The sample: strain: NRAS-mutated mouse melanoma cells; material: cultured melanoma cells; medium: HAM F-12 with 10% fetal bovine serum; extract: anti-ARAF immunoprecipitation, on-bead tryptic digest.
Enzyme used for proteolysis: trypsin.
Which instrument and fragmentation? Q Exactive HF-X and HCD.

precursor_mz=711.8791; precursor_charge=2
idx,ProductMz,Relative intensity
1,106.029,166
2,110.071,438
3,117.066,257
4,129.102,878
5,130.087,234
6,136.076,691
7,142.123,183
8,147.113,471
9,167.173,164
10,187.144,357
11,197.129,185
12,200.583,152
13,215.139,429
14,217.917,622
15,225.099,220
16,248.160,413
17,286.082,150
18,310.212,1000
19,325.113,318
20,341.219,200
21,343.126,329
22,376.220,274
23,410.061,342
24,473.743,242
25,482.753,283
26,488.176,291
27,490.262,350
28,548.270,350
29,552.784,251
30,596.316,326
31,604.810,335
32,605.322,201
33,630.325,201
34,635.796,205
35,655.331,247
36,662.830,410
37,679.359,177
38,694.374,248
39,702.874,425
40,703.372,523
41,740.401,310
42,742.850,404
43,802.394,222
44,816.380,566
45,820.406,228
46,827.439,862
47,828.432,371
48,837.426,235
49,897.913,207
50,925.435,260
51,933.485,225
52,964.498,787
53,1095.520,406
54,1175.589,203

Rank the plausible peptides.
LTIMHSHINGATK, very high

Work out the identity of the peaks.
y1 at 147.11, y2 at 248.16, y4 at 376.22, y5 at 490.26, y7 at 740.40, y8 at 827.44, y9 at 964.50, y9^2 at 482.75, y10 at 1095.52, y10^2 at 548.27, y11^2 at 604.81, y12^2 at 655.33, b2 at 215.14, b5 at 596.32, b7 at 820.41, b8 at 933.49, b10^2 at 552.78, b11 at 1175.59, y1-18 at 129.10, y1-17 at 130.09, y9-18^2 at 473.74, b2-18 at 197.13, b3-18 at 310.21, b7-18 at 802.39, b12-17^2 at 630.33, a2 at 187.14, precursor-18^2 at 702.87, precursor-17^2 at 703.37, internal HS at 225.10, imm(H) at 110.07

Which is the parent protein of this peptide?
E3 ubiquitin/ISG15 ligase TRIM25 (Trim25, Q61510), residues 205 to 217.

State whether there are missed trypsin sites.
It has none.

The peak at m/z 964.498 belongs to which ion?
The m/z 964.498 peak is y9, meaning the last 9 residues (HSHINGATK), charge 1+.